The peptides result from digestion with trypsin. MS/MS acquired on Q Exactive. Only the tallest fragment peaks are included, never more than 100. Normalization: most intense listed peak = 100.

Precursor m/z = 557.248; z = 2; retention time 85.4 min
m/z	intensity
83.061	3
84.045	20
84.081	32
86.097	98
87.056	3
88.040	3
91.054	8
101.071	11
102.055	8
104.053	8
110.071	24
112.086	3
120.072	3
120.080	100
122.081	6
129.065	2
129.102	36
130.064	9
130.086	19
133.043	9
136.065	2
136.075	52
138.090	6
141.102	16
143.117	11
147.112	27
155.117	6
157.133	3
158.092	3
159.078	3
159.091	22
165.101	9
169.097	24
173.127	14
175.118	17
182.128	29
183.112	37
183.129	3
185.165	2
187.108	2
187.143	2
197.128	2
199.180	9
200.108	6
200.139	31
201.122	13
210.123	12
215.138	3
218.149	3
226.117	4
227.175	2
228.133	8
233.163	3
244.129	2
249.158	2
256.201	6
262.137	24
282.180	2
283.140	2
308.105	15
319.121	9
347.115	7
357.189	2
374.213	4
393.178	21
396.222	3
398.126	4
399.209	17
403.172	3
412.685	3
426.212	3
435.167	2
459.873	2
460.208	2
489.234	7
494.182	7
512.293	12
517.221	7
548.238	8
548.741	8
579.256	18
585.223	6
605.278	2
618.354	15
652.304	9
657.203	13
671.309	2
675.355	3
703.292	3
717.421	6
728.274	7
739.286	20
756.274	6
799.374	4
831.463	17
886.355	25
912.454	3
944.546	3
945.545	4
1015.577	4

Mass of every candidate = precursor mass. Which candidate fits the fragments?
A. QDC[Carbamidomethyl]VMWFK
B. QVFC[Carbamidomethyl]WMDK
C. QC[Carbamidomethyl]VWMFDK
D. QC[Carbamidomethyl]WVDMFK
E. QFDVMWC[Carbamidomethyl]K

Pick B, QVFC[Carbamidomethyl]WMDK. Matched b and y ions stand at 1 for A, 7 for B, 2 for C, 1 for D and 1 for E.

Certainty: 99%
Peak identities: 84.045 immonium Q-NH3; 84.081 immonium K-NH3; 88.040 immonium D; 101.071 a1; 104.053 immonium M; 120.080 immonium F; 129.102 y1-H2O; 130.086 y1-NH3; 133.043 immonium C(cam); 147.112 y1; 159.091 immonium W; 200.139 a2; 210.123 b2-H2O; 228.133 b2; 244.129 y2-H2O; 262.137 y2; 357.189 b3-H2O; 393.178 y3; 435.167 y6-NH3^2; 494.182 FC[Carbamidomethyl]W internal; 517.221 b4-H2O; 548.238 precursor-H2O^2; 548.741 precursor-H2O^2 isotope; 579.256 y4; 703.292 b5-H2O; 739.286 y5; 886.355 y6